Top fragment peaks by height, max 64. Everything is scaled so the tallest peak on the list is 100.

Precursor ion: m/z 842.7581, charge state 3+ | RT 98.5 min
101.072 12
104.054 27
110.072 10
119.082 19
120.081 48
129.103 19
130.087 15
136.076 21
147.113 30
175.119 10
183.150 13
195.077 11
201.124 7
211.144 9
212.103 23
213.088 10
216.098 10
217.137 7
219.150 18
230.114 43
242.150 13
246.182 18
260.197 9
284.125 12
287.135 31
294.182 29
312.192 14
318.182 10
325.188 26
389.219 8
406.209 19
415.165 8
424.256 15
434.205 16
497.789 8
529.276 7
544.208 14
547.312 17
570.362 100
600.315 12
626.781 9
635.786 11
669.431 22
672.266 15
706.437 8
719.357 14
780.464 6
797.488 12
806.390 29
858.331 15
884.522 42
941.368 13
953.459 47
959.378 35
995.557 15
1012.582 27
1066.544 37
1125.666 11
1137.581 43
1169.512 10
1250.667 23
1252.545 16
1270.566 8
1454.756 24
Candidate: PDAMEQGETPLTMLQSQVPNIVK (99%)
Monoisotopic mass: 2525.2506 Da
From protein: Cullin-associated NEDD8-dissociated protein 1 (CAND1, Q86VP6)
Location: 415-437
Organism: Homo sapiens
Measured neutral mass: 2525.252 Da
Stretches of unproven order: P1-D2, G7-E8, P10-L11, P19-I21
Explained peaks:
570.362  y(5)
884.522  y(8)
959.378  b(9)
147.113  y(1)
294.182  int(TPL-H2O)
104.054  imm(M)
1012.582  y(9)
325.188  int(QVP)
212.103  int(PN)
669.431  y(6)
129.103  y(1)-H2O
246.182  y(2)
1252.545  b(12)-H2O
995.557  y(9)-NH3
424.256  int(VPNI)
672.266  b(6)
858.331  b(8)
130.087  y(1)-NH3
312.192  int(TPL)
544.208  b(5)
183.150  int(PL-CO)
242.150  int(LQ)
941.368  b(9)-H2O
284.125  b(3)
101.072  imm(Q)
797.488  y(7)
1125.666  y(10)
195.077  b(2)-H2O
216.098  int(QS)
1169.512  b(11)
213.088  b(2)
211.144  int(PL)
1270.566  b(12)
497.789  y(9)-H2O(2+)
415.165  b(4)
780.464  y(7)-NH3

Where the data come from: In terms of species, the sample is from Homo sapiens. Sample details: material: bladder tissue; method: LC-MS/MS, Q Exactive HF. The fragmentation method was HCD.